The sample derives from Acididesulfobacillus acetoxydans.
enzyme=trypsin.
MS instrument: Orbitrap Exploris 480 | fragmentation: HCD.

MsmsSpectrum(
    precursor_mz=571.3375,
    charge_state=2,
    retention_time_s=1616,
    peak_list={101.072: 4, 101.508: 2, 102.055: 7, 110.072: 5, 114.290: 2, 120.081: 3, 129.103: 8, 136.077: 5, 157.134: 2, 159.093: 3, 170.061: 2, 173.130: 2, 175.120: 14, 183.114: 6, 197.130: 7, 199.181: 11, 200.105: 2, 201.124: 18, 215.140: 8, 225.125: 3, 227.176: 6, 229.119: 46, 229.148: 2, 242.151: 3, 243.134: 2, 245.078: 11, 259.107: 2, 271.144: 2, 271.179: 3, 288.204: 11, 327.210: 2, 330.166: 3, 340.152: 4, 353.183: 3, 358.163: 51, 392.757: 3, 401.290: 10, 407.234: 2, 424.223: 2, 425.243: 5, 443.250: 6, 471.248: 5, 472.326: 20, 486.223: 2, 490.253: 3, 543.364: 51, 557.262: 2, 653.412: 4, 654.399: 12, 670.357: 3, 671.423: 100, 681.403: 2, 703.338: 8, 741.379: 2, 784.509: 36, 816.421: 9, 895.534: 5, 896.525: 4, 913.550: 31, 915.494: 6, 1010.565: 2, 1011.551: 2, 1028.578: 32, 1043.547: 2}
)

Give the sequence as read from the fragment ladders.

In neutral form, the 2+ precursor at m/z 571.3375 has a mass of 1140.660 Da.

y series, C-terminal end first, starting from the mass of water plus a proton (19.018):
y1 175.120: +156.102 = R
y2 288.204: +113.084 = L/I
y3 401.290: +113.086 = L/I
y4 472.326: +71.036 = A
y5 543.364: +71.038 = A
y6 671.423: +128.059 = Q
y7 784.509: +113.086 = L/I
y8 913.550: +129.041 = E
y9 1028.578: +115.028 = D
Taking the last y ion from MH+ leaves 113.09 = L/I

In the b series, reading runs from the N-terminus and begins at a proton (1.007):
b2 229.119: +228.112 = a gap consistent with D + L/I, or E + V, or M + P
b3 358.163: +129.044 = E
b4 471.248: +113.085 = L/I
b 741.379: +270.131 = a gap consistent with N + R
MH+ less water exceeds the last b ion by 382.28, corresponding to a gap, left open

Calculated mass 1140.650 Da; matched peptide LDEIQAAILR. Telling L from I takes more than these masses.

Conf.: 99%
Assignments: imm. Q (101.072); imm. E (102.055); y1 (175.120); IL-CO internal (199.181); QA internal (200.105); a2 (201.124); EI-CO internal (215.140); EI-H2O internal (225.125); IL internal (227.176); b2 (229.119); IQ internal (242.151); EI internal (243.134); DE internal (245.078); QAA internal (271.144); y2-NH3 (271.179); y2 (288.204); a3 (330.166); b3-H2O (340.152); b3 (358.163); y7++ (392.757); y3 (401.290); a4 (443.250); b4 (471.248); y4 (472.326); DEIQ internal (486.223); y5 (543.364); y6-NH3 (654.399); y6 (671.423); b7 (741.379); y7 (784.509); y8-H2O (895.534); y8-NH3 (896.525); y8 (913.550); y9-H2O (1010.565); y9-NH3 (1011.551); y9 (1028.578)